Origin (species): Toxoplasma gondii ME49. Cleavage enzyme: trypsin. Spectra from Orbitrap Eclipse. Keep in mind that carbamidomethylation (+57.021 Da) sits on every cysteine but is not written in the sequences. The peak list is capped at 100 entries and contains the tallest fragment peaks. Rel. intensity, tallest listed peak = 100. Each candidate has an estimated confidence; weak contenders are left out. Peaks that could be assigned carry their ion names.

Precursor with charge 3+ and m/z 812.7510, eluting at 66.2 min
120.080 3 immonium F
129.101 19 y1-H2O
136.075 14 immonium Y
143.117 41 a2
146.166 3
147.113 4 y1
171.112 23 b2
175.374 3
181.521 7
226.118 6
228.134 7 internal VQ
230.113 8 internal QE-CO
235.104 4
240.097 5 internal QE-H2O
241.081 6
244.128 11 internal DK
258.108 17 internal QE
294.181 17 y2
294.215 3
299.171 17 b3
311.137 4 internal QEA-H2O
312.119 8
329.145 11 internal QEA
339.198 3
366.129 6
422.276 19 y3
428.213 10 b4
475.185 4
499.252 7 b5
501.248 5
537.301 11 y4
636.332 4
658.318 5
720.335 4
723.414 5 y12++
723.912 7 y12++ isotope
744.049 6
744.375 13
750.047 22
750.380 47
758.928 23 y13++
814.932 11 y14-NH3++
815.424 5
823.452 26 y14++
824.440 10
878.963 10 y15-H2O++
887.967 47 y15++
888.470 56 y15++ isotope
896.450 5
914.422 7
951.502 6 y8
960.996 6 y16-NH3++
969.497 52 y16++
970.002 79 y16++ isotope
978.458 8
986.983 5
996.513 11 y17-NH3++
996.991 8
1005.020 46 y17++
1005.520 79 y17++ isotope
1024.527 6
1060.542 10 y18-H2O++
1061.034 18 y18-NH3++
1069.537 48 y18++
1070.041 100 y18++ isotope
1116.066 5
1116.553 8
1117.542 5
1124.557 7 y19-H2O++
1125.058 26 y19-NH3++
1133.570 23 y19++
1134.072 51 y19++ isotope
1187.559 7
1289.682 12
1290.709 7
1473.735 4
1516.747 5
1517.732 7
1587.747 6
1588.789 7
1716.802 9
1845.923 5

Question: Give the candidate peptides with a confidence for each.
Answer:
1) AVQEAYEEARPLQEATIDKFK, 99%

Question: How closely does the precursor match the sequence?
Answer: -0.9 ppm, based on a calculated m/z of 812.7517.